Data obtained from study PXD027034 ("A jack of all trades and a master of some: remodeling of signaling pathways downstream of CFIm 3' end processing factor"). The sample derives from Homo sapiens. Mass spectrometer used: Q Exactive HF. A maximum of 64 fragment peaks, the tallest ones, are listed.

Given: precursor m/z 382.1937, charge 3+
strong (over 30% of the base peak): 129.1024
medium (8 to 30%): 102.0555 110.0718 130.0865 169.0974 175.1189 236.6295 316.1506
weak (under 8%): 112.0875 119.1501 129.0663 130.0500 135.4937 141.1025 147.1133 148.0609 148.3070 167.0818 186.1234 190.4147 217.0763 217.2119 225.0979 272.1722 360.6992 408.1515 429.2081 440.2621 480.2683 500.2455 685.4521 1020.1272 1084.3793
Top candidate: unknown
Observed mass: 1143.559 Da